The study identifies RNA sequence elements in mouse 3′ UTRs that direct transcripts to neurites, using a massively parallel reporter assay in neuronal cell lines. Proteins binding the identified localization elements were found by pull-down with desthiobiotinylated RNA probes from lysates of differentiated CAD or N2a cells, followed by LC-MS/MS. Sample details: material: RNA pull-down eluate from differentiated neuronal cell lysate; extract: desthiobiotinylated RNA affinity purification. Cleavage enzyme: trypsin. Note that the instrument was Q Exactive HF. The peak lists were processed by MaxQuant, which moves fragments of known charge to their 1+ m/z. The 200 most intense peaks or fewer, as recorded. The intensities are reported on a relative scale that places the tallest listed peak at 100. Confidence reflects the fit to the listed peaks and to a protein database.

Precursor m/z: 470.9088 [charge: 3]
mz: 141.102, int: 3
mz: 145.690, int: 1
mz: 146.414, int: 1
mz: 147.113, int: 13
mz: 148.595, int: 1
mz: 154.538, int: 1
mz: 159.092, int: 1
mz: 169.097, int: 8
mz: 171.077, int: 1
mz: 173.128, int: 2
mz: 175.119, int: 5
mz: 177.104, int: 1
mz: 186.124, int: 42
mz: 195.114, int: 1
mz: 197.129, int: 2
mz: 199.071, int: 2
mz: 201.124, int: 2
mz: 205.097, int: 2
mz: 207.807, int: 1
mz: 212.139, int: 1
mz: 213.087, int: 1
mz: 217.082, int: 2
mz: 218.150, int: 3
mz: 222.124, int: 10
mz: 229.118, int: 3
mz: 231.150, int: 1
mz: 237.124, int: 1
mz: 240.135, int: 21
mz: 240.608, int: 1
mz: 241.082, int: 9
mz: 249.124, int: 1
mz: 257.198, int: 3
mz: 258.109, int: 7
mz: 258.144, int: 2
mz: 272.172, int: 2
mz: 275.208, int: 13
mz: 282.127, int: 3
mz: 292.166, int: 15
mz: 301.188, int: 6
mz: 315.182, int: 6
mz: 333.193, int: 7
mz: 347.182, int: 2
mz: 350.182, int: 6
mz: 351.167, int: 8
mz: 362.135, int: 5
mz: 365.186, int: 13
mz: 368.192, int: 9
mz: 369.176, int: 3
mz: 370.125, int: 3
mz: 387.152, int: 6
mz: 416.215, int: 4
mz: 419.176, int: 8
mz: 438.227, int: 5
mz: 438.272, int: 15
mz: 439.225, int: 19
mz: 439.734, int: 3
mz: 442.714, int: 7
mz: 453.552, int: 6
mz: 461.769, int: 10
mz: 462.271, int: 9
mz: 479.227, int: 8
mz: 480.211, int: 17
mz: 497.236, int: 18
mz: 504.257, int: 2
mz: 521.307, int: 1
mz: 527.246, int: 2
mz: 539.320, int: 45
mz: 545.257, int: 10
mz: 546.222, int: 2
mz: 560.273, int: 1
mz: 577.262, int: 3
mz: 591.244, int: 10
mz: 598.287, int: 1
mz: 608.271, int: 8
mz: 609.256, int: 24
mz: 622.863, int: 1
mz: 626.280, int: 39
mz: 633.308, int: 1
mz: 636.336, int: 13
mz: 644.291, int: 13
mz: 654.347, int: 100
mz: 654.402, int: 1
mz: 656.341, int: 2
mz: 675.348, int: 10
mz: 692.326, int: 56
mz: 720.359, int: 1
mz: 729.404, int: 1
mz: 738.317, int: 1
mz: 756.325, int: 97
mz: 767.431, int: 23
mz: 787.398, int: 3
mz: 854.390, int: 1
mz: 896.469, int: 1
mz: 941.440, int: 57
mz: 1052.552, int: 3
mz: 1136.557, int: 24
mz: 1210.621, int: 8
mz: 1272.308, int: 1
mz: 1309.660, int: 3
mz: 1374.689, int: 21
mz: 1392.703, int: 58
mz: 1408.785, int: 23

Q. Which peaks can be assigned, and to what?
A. 147.113 y1, 240.135 b2-18, 249.124 b4-18^2, 257.198 y2-18, 258.144 b2, 275.208 y2, 368.192 b3-18, 369.176 b3-17, 387.152 internal QEE, 438.272 y3, 439.734 y7-18^2, 497.236 b4-18, 504.257 y8-18^2, 521.307 y4-18, 539.320 y4, 626.280 b5-18, 636.336 y5-18, 644.291 b5, 654.347 y5, 767.431 y6, 854.390 b7-18, 896.469 y7, 1136.557 y9-17

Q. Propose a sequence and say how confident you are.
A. EKQEEIDTYKK
Assignment confidence: very strong

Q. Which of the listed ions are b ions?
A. b2 and b5.